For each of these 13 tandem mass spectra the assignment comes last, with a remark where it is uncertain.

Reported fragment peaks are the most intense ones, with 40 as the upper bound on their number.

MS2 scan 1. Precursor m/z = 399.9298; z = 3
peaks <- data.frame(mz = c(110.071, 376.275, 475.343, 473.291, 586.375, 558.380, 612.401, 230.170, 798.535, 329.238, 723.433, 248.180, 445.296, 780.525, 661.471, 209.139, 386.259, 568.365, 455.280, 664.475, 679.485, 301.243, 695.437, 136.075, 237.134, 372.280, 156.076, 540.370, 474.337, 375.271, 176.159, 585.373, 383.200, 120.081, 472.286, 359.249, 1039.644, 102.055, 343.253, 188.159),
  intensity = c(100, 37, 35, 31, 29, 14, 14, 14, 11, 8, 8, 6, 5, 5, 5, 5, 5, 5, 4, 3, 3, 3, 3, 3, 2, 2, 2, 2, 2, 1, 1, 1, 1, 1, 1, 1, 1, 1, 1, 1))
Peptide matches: {"(tmt)-VGSLHVK(tmt)": "high"}
Share of listed intensity explained: 85%
Marked peaks:
110.07: imm(H)
209.14: int(HV-CO)
230.17: whole tag
237.13: int(HV)
301.24: a1
329.24: b1
359.25: y1-NH3
376.28: y1
386.26: b2
445.30: a3
455.28: b3-H2O
473.29: b3
475.34: y2
558.38: a4
568.37: b4-H2O
586.38: b4
612.40: y3
695.44: a5
723.43: b5

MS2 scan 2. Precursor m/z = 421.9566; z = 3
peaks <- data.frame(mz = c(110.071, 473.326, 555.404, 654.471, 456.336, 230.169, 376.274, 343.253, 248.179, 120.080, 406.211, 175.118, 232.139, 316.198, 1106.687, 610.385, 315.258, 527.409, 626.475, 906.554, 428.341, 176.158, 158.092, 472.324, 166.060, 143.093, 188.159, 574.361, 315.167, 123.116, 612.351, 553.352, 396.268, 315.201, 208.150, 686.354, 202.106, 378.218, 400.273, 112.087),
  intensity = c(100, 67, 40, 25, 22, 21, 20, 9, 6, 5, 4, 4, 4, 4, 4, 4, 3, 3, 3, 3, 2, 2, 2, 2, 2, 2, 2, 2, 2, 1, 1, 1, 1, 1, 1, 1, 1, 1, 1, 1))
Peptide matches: {"(tmt)-LLVVHPK(tmt)": "high"}
Share of listed intensity explained: 84%
Marked peaks:
110.07: imm(H)
230.17: whole tag
315.26: a1
343.25: b1
376.27: y1
396.27: b5(2+)
428.34: a2
456.34: b2
473.33: y2
527.41: a3
555.40: b3
610.39: y3
626.48: a4
654.47: b4

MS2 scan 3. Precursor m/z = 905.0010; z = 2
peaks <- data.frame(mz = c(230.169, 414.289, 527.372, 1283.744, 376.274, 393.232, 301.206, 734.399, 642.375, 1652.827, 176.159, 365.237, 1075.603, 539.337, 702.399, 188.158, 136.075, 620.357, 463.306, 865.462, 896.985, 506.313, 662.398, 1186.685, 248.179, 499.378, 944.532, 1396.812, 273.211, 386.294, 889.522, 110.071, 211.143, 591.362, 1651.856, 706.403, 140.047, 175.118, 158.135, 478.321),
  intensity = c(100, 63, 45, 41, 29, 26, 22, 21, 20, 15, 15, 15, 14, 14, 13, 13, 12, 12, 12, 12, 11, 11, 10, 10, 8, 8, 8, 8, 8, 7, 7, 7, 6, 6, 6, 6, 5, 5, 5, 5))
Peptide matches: {"(tmt)-YLNNPLYYYK(tmt)": "very high"}
Share of listed intensity explained: 45%
Marked peaks:
136.08: imm(Y)
230.17: whole tag
365.24: a1
376.27: y1
393.23: b1
478.32: a2
506.31: b2
539.34: y2
620.36: b3
702.40: y3
706.40: a4
734.40: b4
865.46: y4
944.53: b6
1075.60: y6

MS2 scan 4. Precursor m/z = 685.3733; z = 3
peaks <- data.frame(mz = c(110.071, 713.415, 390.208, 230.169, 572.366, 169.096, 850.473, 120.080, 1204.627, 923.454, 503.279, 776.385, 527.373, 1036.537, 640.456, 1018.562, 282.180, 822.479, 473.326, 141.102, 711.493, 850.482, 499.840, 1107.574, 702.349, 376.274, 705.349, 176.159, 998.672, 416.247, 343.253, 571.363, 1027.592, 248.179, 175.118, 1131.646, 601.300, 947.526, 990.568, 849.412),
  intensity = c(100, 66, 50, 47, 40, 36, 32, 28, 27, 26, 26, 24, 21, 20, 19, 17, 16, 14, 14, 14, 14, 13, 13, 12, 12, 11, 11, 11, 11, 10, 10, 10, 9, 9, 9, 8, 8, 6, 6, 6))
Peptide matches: {"(tmt)-WSPIHPALFATVDGTGR": "very high"}
Share of listed intensity explained: 73%
Marked peaks:
110.07: imm(H)
120.08: imm(F)
141.10: int(PA-CO)
169.10: int(PA)
175.12: y1
230.17: whole tag
282.18: int(PAL)
390.21: y4
416.25: b1
503.28: b2
705.35: y7
713.42: b4
776.39: y8
822.48: a5
850.47: b5
923.45: y9
947.53: b6
990.57: a7
1018.56: b7
1036.54: y10
1107.57: y11
1131.65: b8
1204.63: y12

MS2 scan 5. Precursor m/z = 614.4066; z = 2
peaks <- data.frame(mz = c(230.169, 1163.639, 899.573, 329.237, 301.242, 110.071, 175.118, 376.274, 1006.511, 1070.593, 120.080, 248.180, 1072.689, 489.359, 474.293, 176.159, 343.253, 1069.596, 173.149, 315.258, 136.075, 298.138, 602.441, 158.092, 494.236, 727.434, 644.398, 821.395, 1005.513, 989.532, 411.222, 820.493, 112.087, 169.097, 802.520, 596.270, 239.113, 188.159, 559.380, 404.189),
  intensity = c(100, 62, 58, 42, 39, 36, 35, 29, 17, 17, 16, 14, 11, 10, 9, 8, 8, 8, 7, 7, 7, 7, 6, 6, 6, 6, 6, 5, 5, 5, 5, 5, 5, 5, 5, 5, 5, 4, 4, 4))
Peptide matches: {"(tmt)-VPAELLK(tmt)": "moderate"}
Marked peaks:
230.17: whole tag
298.14: int(PAE)
301.24: a1
329.24: b1
376.27: y1
411.22: int(PAEL)
489.36: y2
602.44: y3
802.52: y5
899.57: y6

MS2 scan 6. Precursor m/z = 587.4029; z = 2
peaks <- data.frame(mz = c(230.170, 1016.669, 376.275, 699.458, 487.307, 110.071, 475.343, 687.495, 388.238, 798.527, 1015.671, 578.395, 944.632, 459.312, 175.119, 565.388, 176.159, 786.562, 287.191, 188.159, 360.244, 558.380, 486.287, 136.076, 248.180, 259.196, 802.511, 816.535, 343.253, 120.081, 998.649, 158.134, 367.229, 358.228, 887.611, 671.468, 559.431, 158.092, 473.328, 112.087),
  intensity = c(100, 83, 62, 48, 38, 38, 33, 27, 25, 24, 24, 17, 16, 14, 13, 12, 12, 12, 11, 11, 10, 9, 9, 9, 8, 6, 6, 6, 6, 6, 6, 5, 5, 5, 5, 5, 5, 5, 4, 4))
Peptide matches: {"(tmt)-GTVVLVK(tmt)": "low"}
Marked peaks:
230.17: whole tag
259.20: a1
287.19: b1
360.24: a2
376.28: y1
388.24: b2
459.31: a3
475.34: y2
487.31: b3
578.40: precursor-H2O(2+)
671.47: a5
687.50: y4
699.46: b5
786.56: y5
798.53: b6
887.61: y6

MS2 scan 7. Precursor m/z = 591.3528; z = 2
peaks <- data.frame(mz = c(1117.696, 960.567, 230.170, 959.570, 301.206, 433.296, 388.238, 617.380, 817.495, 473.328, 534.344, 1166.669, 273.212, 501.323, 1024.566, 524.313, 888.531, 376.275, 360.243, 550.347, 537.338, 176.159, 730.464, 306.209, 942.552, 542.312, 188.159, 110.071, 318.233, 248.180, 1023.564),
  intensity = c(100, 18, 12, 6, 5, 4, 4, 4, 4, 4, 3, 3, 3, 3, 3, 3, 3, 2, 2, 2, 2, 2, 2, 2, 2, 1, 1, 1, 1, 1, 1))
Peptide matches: {"(tmt)-ASLM(ox)TGK(tmt)": "high"}
Share of listed intensity explained: 26%
Marked peaks:
230.17: whole tag
273.21: a1
301.21: b1
360.24: a2
376.28: y1
388.24: b2
433.30: y2
473.33: a3
501.32: b3
534.34: y3
617.38: y4-CH4SO
730.46: y5-CH4SO
817.50: y6-CH4SO

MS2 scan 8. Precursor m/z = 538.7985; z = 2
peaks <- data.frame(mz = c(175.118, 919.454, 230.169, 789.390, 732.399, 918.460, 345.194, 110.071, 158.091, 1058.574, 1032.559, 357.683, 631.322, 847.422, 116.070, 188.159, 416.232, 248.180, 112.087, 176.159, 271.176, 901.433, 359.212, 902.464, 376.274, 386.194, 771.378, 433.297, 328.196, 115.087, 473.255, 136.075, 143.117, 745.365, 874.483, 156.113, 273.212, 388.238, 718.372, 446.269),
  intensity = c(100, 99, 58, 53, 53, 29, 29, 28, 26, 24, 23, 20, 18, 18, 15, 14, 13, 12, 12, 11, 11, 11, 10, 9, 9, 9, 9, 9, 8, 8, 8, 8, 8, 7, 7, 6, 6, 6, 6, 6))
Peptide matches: {"(tmt)-DATNTGIR": "moderate"}
Marked peaks:
112.09: imm(R-NH3)
158.09: y1-NH3
175.12: y1
230.17: whole tag
271.18: y2-NH3
328.20: y3-NH3
345.19: b1
388.24: a2
416.23: b2
446.27: y4
631.32: b4
732.40: y7
771.38: b6-H2O
789.39: b6
874.48: a7
902.46: b7

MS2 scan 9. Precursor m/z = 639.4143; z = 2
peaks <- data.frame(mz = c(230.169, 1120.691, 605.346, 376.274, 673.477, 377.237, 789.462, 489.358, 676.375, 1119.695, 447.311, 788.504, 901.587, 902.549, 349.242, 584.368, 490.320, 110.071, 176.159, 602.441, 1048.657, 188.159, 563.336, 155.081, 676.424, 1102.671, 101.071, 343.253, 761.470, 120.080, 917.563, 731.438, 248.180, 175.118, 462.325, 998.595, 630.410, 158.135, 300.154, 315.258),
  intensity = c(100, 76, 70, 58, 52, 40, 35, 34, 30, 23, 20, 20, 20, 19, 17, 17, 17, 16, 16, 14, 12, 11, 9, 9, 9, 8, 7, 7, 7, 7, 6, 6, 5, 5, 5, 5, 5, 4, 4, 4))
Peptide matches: {"(tmt)-FLDAIIK(tmt)": "high"}
Share of listed intensity explained: 63%
Marked peaks:
120.08: imm(F)
230.17: whole tag
300.15: int(LDA)
349.24: a1
376.27: y1
377.24: b1
462.33: a2
489.36: y2
490.32: b2
602.44: y3
605.35: b3
630.41: precursor-H2O(2+)
673.48: y4
761.47: a5
788.50: y5
789.46: b5
901.59: y6
902.55: b6

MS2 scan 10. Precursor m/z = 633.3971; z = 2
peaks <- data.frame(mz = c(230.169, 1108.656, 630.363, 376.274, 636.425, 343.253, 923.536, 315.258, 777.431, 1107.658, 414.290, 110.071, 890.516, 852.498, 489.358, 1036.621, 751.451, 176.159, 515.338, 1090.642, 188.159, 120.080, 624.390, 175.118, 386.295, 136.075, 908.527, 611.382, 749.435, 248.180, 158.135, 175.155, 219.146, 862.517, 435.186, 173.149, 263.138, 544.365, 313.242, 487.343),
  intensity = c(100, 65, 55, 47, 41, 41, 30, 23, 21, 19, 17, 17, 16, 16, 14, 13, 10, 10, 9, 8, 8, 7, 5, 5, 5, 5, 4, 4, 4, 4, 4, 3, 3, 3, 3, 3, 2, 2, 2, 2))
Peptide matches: {"(tmt)-LATDFIK(tmt)": "high"}
Share of listed intensity explained: 72%
Marked peaks:
120.08: imm(F)
230.17: whole tag
315.26: a1
343.25: b1
376.27: y1
386.30: a2
414.29: b2
435.19: int(ATDF)
487.34: a3
489.36: y2
515.34: b3
624.39: precursor-H2O(2+)
630.36: b4
636.43: y3
749.44: a5
751.45: y4
777.43: b5
852.50: y5
862.52: a6
890.52: b6
923.54: y6

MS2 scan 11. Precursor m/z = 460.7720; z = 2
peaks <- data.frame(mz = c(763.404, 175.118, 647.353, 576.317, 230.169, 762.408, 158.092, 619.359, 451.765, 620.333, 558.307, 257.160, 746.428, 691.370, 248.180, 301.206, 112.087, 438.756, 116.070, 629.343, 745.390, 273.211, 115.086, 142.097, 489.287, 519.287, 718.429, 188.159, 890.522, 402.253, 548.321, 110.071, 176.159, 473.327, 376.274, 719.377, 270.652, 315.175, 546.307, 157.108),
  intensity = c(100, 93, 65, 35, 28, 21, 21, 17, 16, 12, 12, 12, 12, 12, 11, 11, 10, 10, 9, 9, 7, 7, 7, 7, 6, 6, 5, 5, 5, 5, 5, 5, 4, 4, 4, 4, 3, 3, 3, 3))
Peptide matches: {"(tmt)-ATSSAVR": "high"}
Share of listed intensity explained: 63%
Marked peaks:
112.09: imm(R-NH3)
157.11: y1-H2O
158.09: y1-NH3
175.12: y1
230.17: whole tag
257.16: y2-NH3
273.21: a1
301.21: b1
402.25: b2
451.77: precursor-H2O(2+)
489.29: b3
519.29: y5
548.32: a4
558.31: b4-H2O
576.32: b4
619.36: a5
620.33: y6
629.34: b5-H2O
647.35: b5
718.43: a6
746.43: b6

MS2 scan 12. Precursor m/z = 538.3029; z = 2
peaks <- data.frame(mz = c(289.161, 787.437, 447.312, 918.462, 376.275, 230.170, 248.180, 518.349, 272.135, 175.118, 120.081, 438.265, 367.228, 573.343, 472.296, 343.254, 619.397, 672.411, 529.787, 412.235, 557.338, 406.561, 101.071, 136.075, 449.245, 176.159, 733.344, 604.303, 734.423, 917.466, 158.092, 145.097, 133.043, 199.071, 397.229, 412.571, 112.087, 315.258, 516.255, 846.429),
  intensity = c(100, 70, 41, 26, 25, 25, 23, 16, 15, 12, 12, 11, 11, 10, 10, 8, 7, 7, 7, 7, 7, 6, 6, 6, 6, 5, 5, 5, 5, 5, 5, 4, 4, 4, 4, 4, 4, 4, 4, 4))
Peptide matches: {"(tmt)-IETVDNR": "high"}
Share of listed intensity explained: 53%
Marked peaks:
112.09: imm(R-NH3)
158.09: y1-NH3
175.12: y1
230.17: whole tag
272.14: y2-NH3
289.16: y2
315.26: a1
343.25: b1
472.30: b2
529.79: precursor-NH3(2+)
573.34: b3
604.30: y5
672.41: b4
733.34: y6
787.44: b5

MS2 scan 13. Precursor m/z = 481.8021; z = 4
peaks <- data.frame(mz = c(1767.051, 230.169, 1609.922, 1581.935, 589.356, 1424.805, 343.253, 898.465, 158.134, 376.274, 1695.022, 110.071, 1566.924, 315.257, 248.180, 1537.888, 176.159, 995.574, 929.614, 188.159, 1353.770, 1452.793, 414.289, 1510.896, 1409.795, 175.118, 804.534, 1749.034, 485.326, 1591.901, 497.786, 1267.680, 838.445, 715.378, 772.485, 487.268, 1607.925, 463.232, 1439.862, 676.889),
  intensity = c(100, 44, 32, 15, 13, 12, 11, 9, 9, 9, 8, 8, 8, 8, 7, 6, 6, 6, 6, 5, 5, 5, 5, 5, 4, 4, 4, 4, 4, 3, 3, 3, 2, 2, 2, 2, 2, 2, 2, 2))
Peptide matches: no peptide assigned

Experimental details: The sample was sourced from Nematostella vectensis. The proteins underwent trypsin digestion. These spectra were measured on Q Exactive.